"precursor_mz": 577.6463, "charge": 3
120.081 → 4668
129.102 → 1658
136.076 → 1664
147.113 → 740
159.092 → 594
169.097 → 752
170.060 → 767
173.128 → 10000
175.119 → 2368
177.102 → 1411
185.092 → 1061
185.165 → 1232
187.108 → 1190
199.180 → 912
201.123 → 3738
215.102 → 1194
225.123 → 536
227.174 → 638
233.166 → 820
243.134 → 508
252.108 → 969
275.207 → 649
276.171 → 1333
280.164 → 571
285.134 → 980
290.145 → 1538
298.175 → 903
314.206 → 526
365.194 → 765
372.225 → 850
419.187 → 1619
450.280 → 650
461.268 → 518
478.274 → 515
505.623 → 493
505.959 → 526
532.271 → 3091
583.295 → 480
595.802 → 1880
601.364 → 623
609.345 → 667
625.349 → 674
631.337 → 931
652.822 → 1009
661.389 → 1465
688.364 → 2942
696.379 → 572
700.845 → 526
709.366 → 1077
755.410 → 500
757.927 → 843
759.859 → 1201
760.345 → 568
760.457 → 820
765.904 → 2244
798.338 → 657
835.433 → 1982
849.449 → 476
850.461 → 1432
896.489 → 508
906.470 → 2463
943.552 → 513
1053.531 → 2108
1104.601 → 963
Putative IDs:
  SLILNHFAFGVLEDR: 99%
Calculated monoisotopic mass: 1729.9152 Da
Precursor mass error: +1.1 ppm
Share of listed intensity explained: 61%
Backbone bonds with an ion: 13 of 14
From protein: TGS domain-containing protein (PSYICH_LOCUS10698, A0A9P0GHM6)
Location: 289-303
Observed mass: 1729.917 Da
Order not fixed by the main ion series: S1-L2
Fragment ions: {"a2": 173.13, "F immonium": 120.08, "b2": 201.12, "y4": 532.27, "y6": 688.36, "y8": 906.47, "y1": 175.12, "y13++": 765.90, "y9": 1053.53, "y7": 835.43, "y10++": 595.80, "y3": 419.19, "y2": 290.15, "y12++": 709.37, "y11++": 652.82, "internal-HF": 285.13, "internal-NH": 252.11, "y5": 631.34, "internal-LI-CO": 199.18, "internal-LNH": 365.19, "internal-LI": 227.17, "internal-LE-H2O": 225.12, "b3": 314.21, "y12-NH3++": 700.85, "internal-ILNH": 478.27, "internal-LE": 243.13, "b8": 896.49}

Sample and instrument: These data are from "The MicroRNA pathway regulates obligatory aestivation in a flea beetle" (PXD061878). The sample derives from Psylliodes chrysocephalus. Sample details: material: whole body, adult females (pool of 4). Proteins were subjected to digestion with trypsin. Which instrument and fragmentation? Q Exactive and HCD.